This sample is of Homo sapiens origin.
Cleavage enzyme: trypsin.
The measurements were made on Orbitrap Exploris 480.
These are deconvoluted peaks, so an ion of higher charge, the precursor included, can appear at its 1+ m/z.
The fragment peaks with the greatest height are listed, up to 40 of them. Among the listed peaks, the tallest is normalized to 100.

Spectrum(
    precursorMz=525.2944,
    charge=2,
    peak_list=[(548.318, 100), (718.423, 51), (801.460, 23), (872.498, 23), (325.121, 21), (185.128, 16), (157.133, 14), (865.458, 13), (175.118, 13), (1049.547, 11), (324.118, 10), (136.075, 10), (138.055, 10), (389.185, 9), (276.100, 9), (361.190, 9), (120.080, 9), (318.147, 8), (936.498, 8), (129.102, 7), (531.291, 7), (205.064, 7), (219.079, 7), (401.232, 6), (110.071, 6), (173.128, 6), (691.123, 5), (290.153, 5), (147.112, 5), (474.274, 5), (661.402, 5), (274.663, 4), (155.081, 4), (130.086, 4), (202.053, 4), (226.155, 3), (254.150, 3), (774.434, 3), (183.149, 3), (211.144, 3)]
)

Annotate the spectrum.
548.318 y4 | 718.423 y6 | 801.460 y7-CH4SO | 872.498 y8-CH4SO | 185.128 b2 | 157.133 a2 | 865.458 y7 | 175.118 y1 | 136.075 imm Y | 389.185 b4 | 276.100 internal AM(ox)G | 361.190 a4 | 318.147 internal M(ox)GI | 936.498 y8 | 531.291 y4-NH3 | 205.064 internal M(ox)G | 219.079 internal AM(ox) | 661.402 y5 | 274.663 y4^2 | 183.149 internal IP-CO | 211.144 internal IP

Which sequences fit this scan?
IAM(ox)GIPLYR
ID confidence: very high, 99%
Alternative assignments: none

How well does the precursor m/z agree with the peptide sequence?
Calculated m/z 525.2942 implies an error of +0.3 ppm.